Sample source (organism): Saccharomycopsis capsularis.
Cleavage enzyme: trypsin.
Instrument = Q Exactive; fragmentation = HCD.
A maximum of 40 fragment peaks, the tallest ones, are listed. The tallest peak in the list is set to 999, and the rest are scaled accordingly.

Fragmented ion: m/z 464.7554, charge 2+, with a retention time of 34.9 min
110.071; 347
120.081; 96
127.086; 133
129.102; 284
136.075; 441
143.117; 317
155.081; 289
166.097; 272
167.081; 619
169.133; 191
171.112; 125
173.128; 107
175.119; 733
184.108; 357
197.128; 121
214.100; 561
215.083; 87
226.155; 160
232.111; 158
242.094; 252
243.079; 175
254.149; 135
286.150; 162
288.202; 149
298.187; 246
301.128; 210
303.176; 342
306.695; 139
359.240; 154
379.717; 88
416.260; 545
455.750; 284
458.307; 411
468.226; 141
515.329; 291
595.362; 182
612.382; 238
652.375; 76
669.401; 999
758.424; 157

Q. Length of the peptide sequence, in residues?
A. 8 residues in total.

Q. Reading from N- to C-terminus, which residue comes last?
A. It is arginine (R).

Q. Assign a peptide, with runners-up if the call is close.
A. QMGPVIQR, 99%

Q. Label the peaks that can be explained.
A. internal-GP-CO = 127.086, internal-GP = 155.081, internal-PV-CO = 169.133, y1 = 175.119, internal-PV = 197.128, a2 = 232.111, b2-H2O = 242.094, b2-NH3 = 243.079, internal-GPV = 254.149, y2-NH3 = 286.150, y2 = 303.176, y5(2+) = 306.695, y3 = 416.260, parent-H2O(2+) = 455.750, y4 = 515.329, y5 = 612.382, y6-NH3 = 652.375, y6 = 669.401

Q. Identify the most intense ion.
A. m/z: 669.401 | Ion: y6 | Description: the last 6 residues (GPVIQR), charge 1+

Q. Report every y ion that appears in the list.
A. y1, y2, y3, y4, y5 and y6.

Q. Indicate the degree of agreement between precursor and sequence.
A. theoretical_mz=464.7553; error=+0.2 ppm.